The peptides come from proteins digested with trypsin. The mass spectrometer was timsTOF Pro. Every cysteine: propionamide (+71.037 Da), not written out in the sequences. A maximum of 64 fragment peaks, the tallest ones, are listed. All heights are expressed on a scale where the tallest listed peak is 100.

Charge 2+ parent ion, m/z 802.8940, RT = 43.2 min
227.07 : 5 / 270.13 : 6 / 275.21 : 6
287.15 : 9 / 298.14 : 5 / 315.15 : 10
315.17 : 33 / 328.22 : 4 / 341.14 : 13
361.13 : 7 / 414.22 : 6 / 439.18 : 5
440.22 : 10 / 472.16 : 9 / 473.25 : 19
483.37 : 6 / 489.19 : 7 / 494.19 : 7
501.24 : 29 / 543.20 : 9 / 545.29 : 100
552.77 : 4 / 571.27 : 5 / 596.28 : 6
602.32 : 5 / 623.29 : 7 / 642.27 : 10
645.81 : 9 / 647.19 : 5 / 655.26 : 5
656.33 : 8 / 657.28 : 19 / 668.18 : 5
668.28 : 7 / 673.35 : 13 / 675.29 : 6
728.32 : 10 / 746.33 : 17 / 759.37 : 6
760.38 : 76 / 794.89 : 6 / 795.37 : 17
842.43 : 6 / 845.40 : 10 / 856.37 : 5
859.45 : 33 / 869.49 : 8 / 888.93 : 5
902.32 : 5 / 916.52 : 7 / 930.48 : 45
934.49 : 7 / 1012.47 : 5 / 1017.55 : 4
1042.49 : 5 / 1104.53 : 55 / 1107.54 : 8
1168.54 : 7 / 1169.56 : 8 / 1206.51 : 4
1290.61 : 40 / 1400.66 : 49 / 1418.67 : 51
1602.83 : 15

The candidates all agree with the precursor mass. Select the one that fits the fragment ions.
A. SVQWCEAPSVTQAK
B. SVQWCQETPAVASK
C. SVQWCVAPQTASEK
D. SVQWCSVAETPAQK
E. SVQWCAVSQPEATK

E

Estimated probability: 99%
Matched peaks:
545.29: y5
673.35: y6
760.38: y7
859.45: y8
930.48: y9
1104.53: y10
552.77: y10++
1290.61: y11
645.81: y11++
1418.67: y12
759.37: y13++
315.17: b3
501.24: b4
675.29: b5
746.33: b6
845.40: b7
656.33: y6-NH3
842.43: y8-NH3
1400.66: y12-H2O
298.14: b3-NH3
657.28: b5-H2O
728.32: b6-H2O
1042.49: b9-H2O
287.15: QW-CO internal
315.15: QW internal
361.13: WC internal
489.19: QWC internal